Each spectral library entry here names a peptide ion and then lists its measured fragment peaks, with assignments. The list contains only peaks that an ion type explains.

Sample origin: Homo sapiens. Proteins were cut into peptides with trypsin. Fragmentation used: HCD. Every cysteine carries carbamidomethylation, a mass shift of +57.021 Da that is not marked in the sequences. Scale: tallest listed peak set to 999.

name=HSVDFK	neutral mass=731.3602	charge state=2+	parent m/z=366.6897
#1 110.073|971 "H immonium"
#2 120.082|237 "F immonium"
#3 129.104|613 "y1-H2O"
#4 130.088|249 "y1-NH3"
#5 147.114|451 "y1"
#6 159.114|40 "int(SV-CO)"
#7 187.109|55 "int(SV)"
#8 197.105|50 "a2"
#9 207.090|35 "b2-H2O"
#10 225.101|441 "b2"
#11 276.174|93 "y2-H2O"
#12 277.154|38 "y2-NH3"
#13 294.184|999 "y2"
#14 302.137|103 "int(SVD)"
#15 306.159|17 "b3-H2O"
#16 324.170|93 "b3"
#17 357.686|104 "parent-H2O²⁺"
#18 409.213|65 "y3"
#19 421.187|363 "b4-H2O"
#20 439.198|834 "b4"
#21 508.282|29 "y4"
#22 558.273|52 "a5"
#23 568.254|34 "b5-H2O"
#24 577.304|14 "y5-H2O"
#25 586.266|72 "b5"
#26 595.314|218 "y5"
Posterior probability: 99%

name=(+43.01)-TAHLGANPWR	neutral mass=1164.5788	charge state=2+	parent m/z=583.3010
#1 110.071|999 "H immonium"
#2 112.087|12 "R-NH3 immonium"
#3 145.061|24 "b1"
#4 158.092|26 "y1-NH3"
#5 159.092|16 "W immonium"
#6 175.119|176 "y1"
#7 181.108|81 "int(AH-CO)"
#8 198.087|39 "b2-H2O"
#9 209.103|128 "int(AH)"
#10 223.155|168 "int(HL-CO)"
#11 243.109|17 "int(GAN)"
#12 251.150|133 "int(HL)"
#13 256.144|36 "int(PW-CO)"
#14 284.140|55 "int(PW)"
#15 308.172|11 "int(HLG)"
#16 322.188|29 "int(AHL)"
#17 325.162|176 "a3"
#18 340.162|18 "int(GANP)"
#19 344.172|36 "y2-NH3"
#20 353.157|298 "b3"
#21 356.193|13 "int(LGAN)"
#22 361.199|14 "y2"
#23 379.210|11 "int(AHLG)"
#24 438.246|17 "a4"
#25 441.225|192 "y3-NH3"
#26 458.252|107 "y3"
#27 466.241|31 "b4"
#28 475.752|23 "y8²⁺"
#29 523.263|24 "b5"
#30 555.268|52 "y4-NH3"
#31 572.295|47 "y4"
#32 594.301|15 "b6"
#33 643.332|64 "y5"
#34 683.326|20 "y6-NH3"
#35 700.353|805 "y6"
#36 708.343|20 "b7"
#37 796.411|21 "y7-NH3"
#38 813.438|597 "y7"
#39 950.496|81 "y8"
#40 1021.534|13 "y9"
Posterior probability: 99%

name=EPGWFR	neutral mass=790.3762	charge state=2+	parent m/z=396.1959
#1 120.081|40 "F immonium"
#2 158.093|38 "y1-NH3"
#3 159.092|138 "W immonium"
#4 175.120|255 "y1"
#5 209.093|525 "b2-H2O"
#6 216.114|216 "int(GW-CO)"
#7 244.109|204 "int(GW)"
#8 304.178|14 "y2-H2O"
#9 305.161|124 "y2-NH3"
#10 322.188|999 "y2"
#11 331.675|71 "y5²⁺"
#12 452.193|36 "b4-H2O"
#13 491.244|13 "y3-NH3"
#14 508.268|97 "y3"
#15 548.263|26 "y4-NH3"
#16 565.290|772 "y4"
#17 662.345|18 "y5"
Posterior probability: 99%

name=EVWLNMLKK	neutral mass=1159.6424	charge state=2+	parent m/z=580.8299
#1 129.102|243 "y1-H2O"
#2 130.087|66 "y1-NH3"
#3 147.113|176 "y1"
#4 159.092|936 "W immonium"
#5 201.124|983 "a2"
#6 211.108|65 "b2-H2O"
#7 228.135|69 "int(LN)"
#8 229.118|135 "b2"
#9 242.185|32 "int(LK)"
#10 246.091|42 "int(NM)"
#11 272.177|119 "int(WL-CO)"
#12 275.208|276 "y2"
#13 300.171|65 "int(WL)"
#14 359.176|167 "int(LNM)"
#15 388.291|75 "y3"
#16 397.186|353 "b3-H2O"
#17 414.214|139 "int(WLN)"
#18 415.197|52 "b3"
#19 458.259|175 "y7-NH3²⁺"
#20 466.774|525 "y7²⁺"
#21 510.271|67 "b4-H2O"
#22 516.311|41 "y8²⁺"
#23 519.335|137 "y4"
#24 545.252|48 "int(WLNM)"
#25 571.823|481 "parent-H2O²⁺"
#26 633.374|759 "y5"
#27 642.330|42 "b5"
#28 746.460|663 "y6"
#29 755.353|74 "b6-H2O"
#30 932.539|999 "y7"
Posterior probability: 99%

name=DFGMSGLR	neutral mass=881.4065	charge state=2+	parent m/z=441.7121
#1 120.081|181 "F immonium"
#2 158.093|20 "y1-NH3"
#3 175.120|73 "y1"
#4 235.109|873 "a2"
#5 245.093|13 "b2-H2O"
#6 263.103|127 "b2"
#7 271.178|13 "y2-NH3"
#8 320.125|122 "b3"
#9 328.198|17 "y3-NH3"
#10 345.226|60 "y3"
#11 415.232|35 "y4-NH3"
#12 432.258|264 "y4"
#13 563.299|127 "y5"
#14 602.309|37 "y6-H2O"
#15 603.295|40 "y6-NH3"
#16 620.321|999 "y6"
Posterior probability: 99%